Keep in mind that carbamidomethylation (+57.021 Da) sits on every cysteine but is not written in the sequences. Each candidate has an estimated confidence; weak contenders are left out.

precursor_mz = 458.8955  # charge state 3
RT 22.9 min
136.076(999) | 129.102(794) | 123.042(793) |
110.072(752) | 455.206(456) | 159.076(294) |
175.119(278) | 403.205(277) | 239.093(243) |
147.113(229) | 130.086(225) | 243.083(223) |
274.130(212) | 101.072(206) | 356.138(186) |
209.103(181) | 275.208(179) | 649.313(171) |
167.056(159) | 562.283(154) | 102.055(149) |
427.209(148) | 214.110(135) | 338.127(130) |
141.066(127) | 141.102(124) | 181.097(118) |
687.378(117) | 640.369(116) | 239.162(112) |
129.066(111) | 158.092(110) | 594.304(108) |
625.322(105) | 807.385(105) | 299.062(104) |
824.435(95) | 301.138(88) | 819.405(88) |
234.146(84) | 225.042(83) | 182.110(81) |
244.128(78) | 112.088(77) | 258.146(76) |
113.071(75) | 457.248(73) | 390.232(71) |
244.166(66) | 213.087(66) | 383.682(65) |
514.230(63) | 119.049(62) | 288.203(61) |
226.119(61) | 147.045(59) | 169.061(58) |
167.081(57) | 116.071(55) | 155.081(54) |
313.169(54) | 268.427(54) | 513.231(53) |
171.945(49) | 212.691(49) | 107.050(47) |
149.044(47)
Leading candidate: HAM[+15.9949]VLGTSGDDKK [99%]
Elemental formula: C56H95N17O21S
Precursor mass error: +2.7 ppm
Intensity explained: 35%
Bonds covered: 9 of 12
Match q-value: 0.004
Order not fixed by the main ion series: H1-A2, G6-T7, G9-D10
Fragment annotation: y1 +K at 147.11, y2 +K at 275.21, y3 +D at 390.23, y5 +GD at 562.28, y6 +S at 649.31, y8 +GT at 807.39, b2 +HA at 209.10, b3 +M[+15.9949] at 356.14, b4 +V at 455.21, y1-H2O at 129.10, y1-NH3 at 130.09, y4-H2O++ at 244.13, b3-H2O at 338.13, a4 at 427.21, H immonium at 110.07

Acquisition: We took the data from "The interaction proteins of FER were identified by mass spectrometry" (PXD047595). The biological material was derived from Arabidopsis thaliana. Sample conditions: genotype: FER-GFP transgenic; treatment: FER-GFP pull-down. The digesting enzyme was trypsin. The mass spectrometer used was Q Exactive Plus, with HCD as the fragmentation method.